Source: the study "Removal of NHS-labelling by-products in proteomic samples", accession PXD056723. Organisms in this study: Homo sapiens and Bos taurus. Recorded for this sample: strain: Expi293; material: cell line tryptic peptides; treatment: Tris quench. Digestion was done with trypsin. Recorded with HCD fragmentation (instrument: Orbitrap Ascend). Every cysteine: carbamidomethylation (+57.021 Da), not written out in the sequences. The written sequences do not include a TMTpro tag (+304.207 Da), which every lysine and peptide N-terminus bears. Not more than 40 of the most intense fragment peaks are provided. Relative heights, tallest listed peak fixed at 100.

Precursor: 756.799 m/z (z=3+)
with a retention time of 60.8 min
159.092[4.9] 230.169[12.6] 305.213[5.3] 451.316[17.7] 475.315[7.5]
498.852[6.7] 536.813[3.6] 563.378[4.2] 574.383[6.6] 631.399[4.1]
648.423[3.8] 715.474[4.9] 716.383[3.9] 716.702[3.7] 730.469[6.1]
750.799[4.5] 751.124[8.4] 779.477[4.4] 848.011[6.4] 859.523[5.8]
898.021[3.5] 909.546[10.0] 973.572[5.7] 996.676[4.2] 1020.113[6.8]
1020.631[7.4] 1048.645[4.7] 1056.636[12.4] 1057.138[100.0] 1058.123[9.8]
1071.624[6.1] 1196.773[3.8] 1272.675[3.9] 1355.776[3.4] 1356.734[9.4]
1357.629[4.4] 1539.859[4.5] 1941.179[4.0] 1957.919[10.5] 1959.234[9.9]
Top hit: GIVGVENVAELKK, firm, 99%
Modifications: only the fixed ones | Molecular formula: C84[13C]21H181N19[15N]6O28 | Matched intensity: 29% | Backbone bonds with an ion: 10 of 12 | Residues whose order the peaks leave open: G1-I2, L11-K12
Peak annotations:
451.316	y1
498.852	y3++
563.378	y4++
1196.773	y5
648.423	y6++
848.011	y10++
475.315	b2
574.383	b3
631.399	b4
730.469	b5
859.523	b6
909.546	b12++
750.799	prec-H2O+++
751.124	prec-NH3+++
305.213	cleaved tag